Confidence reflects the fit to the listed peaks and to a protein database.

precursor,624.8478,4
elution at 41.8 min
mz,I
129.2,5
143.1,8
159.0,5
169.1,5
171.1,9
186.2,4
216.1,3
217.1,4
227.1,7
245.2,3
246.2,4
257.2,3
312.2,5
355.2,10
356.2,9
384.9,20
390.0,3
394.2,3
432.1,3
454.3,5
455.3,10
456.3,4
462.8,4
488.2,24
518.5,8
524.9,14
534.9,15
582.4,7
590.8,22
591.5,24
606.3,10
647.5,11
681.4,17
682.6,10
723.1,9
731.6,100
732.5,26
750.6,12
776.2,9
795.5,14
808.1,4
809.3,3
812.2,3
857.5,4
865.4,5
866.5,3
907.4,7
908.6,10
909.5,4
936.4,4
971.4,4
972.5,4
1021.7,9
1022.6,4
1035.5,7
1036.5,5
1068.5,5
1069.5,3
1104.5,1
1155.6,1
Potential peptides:
#1 VAGKVPEPEQPALPSLDPSRRPR (0.99)
Chemical formula: C109H182N34O33 | Calculated mass: 2495.3609 Da | Error: +0.5 ppm | Matched intensity: 57% | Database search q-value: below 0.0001 | Measured neutral mass: 2495.362 Da | Residues whose order the peaks leave open: V1-A2, G3-V5, P6-E7, P8-E9, P11-A12, P14-D17, P18-R23
Assignments: {"y6++": 384.9, "y10++": 590.8, "y11++": 647.5, "y13++": 731.6, "y13+++": 488.2, "y14++": 795.5, "y16++": 908.6, "y16+++": 606.3, "y18++": 1021.7, "y21+++": 776.2, "b2": 171.1, "b5": 455.3, "b7": 681.4, "b9": 907.4, "b9++": 454.3, "b10": 1035.5, "b10++": 518.5, "a2": 143.1, "b5 isotope": 456.3, "b7 isotope": 682.6, "b10 isotope": 1036.5}

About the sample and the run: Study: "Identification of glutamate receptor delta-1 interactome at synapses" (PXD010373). Biological source: Mus musculus. Recorded for this sample: strain: Swiss; material: brain synaptic membrane fraction; time: postnatal day 15; extract: immunoprecipitation, on-bead tryptic digest. Enzymatic digestion was performed using trypsin. Acquired on Orbitrap Fusion Lumos with HCD. Fragment m/z values are accurate only to about 0.5.